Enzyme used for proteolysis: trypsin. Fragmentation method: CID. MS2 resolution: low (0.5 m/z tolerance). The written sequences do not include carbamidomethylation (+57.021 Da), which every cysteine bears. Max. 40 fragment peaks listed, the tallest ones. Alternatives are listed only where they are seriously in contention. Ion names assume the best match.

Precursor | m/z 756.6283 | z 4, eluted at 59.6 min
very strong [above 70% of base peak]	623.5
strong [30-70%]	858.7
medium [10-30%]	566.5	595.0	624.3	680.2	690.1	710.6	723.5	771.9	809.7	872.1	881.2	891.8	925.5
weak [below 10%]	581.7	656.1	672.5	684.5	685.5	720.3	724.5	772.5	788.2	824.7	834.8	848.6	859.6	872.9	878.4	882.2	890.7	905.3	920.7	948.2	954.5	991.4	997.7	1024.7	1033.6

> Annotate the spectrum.
566.5 [y14++], 595.0 [y15++ +G], 623.5 [y16++ +G], 680.2 [y17++ +I], 723.5 [y18++ +S], 788.2 [y19++ +E], 872.1 [y21++ +PA], 581.7 [y21+++], 710.6 [y24+++ +DRD], 771.9 [y26+++ +AL], 809.7 [y27+++ +L], 858.7 [y28+++ +F], 891.8 [y29+++ +V], 925.5 [y30+++ +T], 690.1 [b12++]

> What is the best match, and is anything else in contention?
1. YSTVFLALDRDPAESIGGPGGTGGGGSGGSKR, 0.99